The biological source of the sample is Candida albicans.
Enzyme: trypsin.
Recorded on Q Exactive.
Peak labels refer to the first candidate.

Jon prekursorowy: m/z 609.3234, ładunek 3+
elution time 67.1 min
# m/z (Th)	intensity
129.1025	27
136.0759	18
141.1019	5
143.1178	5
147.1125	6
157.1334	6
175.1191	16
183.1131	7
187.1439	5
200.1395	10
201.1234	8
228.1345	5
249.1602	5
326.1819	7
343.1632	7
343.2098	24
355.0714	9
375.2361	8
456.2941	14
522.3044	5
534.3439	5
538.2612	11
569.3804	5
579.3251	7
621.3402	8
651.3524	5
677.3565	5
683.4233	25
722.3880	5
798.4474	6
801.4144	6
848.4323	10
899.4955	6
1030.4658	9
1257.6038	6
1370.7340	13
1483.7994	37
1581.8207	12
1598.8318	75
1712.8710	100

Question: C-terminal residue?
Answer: Residue: arginine (R).

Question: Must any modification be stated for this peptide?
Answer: No, nothing to report.

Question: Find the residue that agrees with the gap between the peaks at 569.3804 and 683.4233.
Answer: The difference is 114.0429, which corresponds to asparagine (N), residue mass 114.0429.

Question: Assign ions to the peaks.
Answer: 175.1191 y1, 200.1395 a2, 228.1345 b2, 326.1819 y3-NH3, 343.1632 b3, 343.2098 y3, 456.2941 y4, 569.3804 y5, 621.3402 y10++, 677.3565 y11-NH3++, 683.4233 y6, 798.4474 y7, 848.4323 y14-NH3++, 899.4955 y8, 1257.6038 b10, 1370.7340 y11, 1483.7994 y12, 1581.8207 y13-NH3, 1598.8318 y13, 1712.8710 y14

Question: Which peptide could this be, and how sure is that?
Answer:
#1 INDIERWTDNLLPAR (almost certain, 99%)

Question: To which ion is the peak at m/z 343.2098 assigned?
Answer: That peak, m/z 343.2098, is y3: the last 3 residues (PAR), charge 1+.

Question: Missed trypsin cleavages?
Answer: 1, on the C-terminal side of R6.

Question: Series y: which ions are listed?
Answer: y1, y3, y4, y5, y6, y7, y8, y10, y11, y12, y13 and y14.